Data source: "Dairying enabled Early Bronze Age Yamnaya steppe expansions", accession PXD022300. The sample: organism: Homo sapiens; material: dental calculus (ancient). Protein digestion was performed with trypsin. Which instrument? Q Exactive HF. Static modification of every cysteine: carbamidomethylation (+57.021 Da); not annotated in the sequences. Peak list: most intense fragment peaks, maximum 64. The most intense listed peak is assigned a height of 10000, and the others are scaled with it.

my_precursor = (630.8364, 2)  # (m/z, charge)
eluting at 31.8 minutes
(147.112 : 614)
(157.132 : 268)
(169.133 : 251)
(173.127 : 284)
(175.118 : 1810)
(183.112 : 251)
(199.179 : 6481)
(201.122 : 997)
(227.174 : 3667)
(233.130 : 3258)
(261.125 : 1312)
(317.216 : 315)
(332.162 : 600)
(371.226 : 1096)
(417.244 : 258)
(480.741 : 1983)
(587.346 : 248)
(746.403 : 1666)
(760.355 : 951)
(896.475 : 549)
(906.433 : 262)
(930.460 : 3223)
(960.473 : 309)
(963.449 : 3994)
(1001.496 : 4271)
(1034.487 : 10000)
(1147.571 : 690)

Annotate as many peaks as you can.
[(1034.487, "y9"), (199.179, "a2"), (963.449, "y8"), (227.174, "b2"), (175.118, "y1"), (746.403, "y6"), (1147.571, "y10"), (906.433, "y7"), (417.244, "y3")]

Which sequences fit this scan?
* ILAGCTEVIER	confident
Further peaks fit a co-eluting peptide: M[+15.9949]LAGLEDVNAGR [z=2] - b2 261.125, b3 332.162, y7 760.355, y9 930.460, y10 1001.496